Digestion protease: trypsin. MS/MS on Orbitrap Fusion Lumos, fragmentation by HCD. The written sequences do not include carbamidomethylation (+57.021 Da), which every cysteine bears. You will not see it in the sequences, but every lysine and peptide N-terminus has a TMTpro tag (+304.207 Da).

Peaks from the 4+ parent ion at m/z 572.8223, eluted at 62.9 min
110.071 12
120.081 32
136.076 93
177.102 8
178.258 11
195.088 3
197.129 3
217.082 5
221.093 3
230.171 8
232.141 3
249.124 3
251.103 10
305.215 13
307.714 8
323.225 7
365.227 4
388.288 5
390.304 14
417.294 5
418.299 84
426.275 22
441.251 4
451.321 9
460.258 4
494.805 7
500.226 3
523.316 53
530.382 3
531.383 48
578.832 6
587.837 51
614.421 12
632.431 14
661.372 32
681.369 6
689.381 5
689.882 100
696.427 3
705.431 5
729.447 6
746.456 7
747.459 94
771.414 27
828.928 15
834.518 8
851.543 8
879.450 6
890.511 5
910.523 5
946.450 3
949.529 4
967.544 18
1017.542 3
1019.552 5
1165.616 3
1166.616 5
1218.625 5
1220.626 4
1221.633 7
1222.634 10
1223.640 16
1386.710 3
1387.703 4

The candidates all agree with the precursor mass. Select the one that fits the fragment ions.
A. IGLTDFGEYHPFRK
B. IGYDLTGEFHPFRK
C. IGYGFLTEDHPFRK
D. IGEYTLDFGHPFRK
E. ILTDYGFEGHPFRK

Selected: E, ILTDYGFEGHPFRK.

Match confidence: 99%
Fragment ions: 110.071 (imm H) | 120.081 (imm F) | 136.076 (imm Y) | 195.088 (int GH) | 217.082 (int TD) | 221.093 (int YG) | 305.215 (cleaved tag) | 390.304 (a1) | 418.299 (b1) | 426.275 (y4++) | 441.251 (y8+++) | 451.321 (y1) | 460.258 (y9+++) | 494.805 (y5++) | 523.316 (y6++) | 531.383 (b2) | 578.832 (y7-H2O++) | 587.837 (y7++) | 614.421 (b3-H2O) | 632.431 (b3) | 661.372 (y8++) | 681.369 (y9-NH3++) | 689.882 (y9++) | 729.447 (b4-H2O) | 747.459 (b4) | 771.414 (y10++) | 828.928 (y11++) | 834.518 (y4-NH3) | 851.543 (y4) | 879.450 (y12++) | 910.523 (b5) | 949.529 (b6-H2O) | 967.544 (b6)